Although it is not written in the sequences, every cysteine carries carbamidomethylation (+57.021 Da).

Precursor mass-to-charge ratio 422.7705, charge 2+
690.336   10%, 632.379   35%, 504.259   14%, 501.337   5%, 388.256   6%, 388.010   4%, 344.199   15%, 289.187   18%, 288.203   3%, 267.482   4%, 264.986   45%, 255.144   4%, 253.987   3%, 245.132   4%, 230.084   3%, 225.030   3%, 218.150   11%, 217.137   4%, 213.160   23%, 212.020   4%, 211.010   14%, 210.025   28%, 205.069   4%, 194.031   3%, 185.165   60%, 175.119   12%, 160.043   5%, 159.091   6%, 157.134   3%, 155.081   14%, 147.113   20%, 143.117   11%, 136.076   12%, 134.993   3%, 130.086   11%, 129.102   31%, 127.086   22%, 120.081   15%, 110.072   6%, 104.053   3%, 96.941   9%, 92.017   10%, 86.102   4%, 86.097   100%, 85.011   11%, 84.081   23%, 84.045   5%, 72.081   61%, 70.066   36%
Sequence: LVMLVAAK (0.99)
Chemical formula: C39H73N9O9S
Precursor error: +1.5 ppm
Intensity explained: 57%
Bond coverage: 6 of 7
Observed mass: 843.526 Da
Assigned peaks: 72.081 [immonium V], 84.081 [immonium K-NH3], 86.097 [immonium L/I], 104.053 [immonium M], 129.102 [y1-H2O], 130.086 [y1-NH3], 147.113 [y1], 185.165 [a2], 213.160 [b2], 217.137 [internal-ML-CO], 218.150 [y2], 245.132 [internal-ML], 289.187 [y3], 344.199 [b3], 388.256 [y4], 501.337 [y5], 632.379 [y6]

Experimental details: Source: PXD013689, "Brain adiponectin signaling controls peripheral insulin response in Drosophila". Species sampled: Drosophila melanogaster. Recorded for this sample: material: whole larvae lysate; extract: anti-Myc immunoprecipitation. Proteins were proteolysed with trypsin. Mass spectrometer: Q Exactive.